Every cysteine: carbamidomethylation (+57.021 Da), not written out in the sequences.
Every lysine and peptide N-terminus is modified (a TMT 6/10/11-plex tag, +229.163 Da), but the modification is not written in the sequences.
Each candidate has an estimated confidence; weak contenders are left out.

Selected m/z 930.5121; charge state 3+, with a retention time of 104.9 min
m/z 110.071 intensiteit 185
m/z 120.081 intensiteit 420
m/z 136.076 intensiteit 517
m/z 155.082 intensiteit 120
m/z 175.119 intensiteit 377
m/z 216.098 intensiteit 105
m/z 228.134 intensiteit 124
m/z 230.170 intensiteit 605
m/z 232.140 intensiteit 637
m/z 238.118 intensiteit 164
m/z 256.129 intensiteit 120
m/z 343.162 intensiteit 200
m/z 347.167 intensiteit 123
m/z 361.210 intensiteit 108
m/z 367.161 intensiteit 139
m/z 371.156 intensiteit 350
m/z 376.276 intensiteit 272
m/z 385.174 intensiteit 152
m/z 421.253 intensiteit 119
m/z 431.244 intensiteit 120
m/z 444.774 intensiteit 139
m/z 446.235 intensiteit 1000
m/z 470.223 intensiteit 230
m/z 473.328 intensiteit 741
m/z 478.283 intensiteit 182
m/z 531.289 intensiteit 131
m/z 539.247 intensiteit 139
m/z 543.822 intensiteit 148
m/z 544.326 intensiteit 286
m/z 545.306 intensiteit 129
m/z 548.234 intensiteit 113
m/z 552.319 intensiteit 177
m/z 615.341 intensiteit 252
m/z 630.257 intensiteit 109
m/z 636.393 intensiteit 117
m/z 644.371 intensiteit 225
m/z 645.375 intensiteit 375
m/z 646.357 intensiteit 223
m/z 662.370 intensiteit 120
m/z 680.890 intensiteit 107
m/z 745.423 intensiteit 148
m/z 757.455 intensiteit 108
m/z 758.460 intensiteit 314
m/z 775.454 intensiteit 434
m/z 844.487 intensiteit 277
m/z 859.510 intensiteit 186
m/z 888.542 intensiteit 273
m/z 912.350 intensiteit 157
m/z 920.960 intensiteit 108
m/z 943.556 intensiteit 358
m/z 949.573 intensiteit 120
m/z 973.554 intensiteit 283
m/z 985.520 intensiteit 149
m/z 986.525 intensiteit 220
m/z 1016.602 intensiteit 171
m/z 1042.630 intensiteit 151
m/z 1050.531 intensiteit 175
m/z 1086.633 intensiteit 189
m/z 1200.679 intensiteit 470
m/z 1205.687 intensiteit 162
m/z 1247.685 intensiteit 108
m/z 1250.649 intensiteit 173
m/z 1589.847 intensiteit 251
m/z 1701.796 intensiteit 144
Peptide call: NSITLTNLNPGTEYVVSIIALN[Deamidated]GR
Confidence: 99%
Chemical formula: C120[13C]4H206N31[15N]O40
Calculated monoisotopic mass: 2788.5174 Da
Precursor mass error: -1.0 ppm
Explained intensity: 45%
Backbone bonds with an ion: 18 of 23
Observed mass: 2788.514 Da
Order not shown by the fragments: N1-S2, P10-E13, A20-L21
Labelled peaks: 232.140 = y(2); 230.170 = intact tag; 136.076 = imm. Y; 1200.679 = b(9); 175.119 = y(1); 645.375 = b(4); 943.556 = y(9); 758.460 = b(5); 544.326 = b(3); 973.554 = b(7); 844.487 = y(8); 1589.847 = y(15); 644.371 = y(6); 1086.633 = b(8); 859.510 = b(6); 238.118 = PGT-H2O internal; 1205.687 = y(11); 385.174 = PGTE internal; 1042.630 = y(10); 531.289 = y(5); 347.167 = y(3); 431.244 = b(2); 256.129 = PGT internal; 548.234 = PGTEY internal; 757.455 = y(7)

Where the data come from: The sample is from Canis lupus. Sample details: material: serum. Peptides were produced with trypsin as the protease. The mass spectrometer was Q Exactive.